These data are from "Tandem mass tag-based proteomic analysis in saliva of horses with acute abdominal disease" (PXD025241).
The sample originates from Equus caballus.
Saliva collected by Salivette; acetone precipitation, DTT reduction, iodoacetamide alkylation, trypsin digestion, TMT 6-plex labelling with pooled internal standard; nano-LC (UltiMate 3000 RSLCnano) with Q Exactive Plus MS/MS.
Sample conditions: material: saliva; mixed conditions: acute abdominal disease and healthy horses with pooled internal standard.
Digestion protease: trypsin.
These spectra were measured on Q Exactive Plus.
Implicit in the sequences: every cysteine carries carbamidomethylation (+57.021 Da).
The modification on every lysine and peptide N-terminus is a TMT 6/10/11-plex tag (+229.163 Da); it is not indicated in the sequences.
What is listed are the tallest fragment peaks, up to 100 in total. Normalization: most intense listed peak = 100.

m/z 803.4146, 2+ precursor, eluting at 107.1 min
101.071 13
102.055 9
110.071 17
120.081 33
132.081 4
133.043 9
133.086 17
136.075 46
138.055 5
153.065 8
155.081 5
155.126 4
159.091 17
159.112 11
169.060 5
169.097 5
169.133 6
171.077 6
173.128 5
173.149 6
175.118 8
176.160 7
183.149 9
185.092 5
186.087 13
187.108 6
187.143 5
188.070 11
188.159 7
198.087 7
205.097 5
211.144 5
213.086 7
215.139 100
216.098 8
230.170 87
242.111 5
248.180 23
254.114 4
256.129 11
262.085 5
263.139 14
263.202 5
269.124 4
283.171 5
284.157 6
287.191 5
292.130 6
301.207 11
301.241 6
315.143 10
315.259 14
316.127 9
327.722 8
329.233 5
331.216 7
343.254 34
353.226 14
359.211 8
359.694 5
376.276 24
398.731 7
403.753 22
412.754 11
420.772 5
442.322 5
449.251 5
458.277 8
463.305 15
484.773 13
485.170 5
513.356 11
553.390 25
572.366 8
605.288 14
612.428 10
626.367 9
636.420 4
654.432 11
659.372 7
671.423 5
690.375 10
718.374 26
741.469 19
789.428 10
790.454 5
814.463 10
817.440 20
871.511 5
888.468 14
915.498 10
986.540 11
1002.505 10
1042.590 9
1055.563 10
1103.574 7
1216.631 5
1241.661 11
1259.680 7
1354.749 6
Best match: TCNLVANTLGQW - fairly high
Mods: only the fixed ones | Matched intensity: 23% | Protein: Polymeric immunoglobulin receptor (PIGR, A0A9L0T780) | Location: 379-390 | Species: Equus caballus | Observed mass: 1604.815 Da
Fragment assignments:
205.10 y(1)
331.22 b(1)
605.29 b(3)
718.37 b(4)
817.44 b(5)
888.47 b(6)
1002.51 b(7)
1103.57 b(8)
1216.63 b(9)
315.14 y(2)-H2O
316.13 y(2)-NH3
690.38 a(4)
101.07 imm. Q
133.04 imm. C(cam)
159.09 imm. W
230.17 tag ion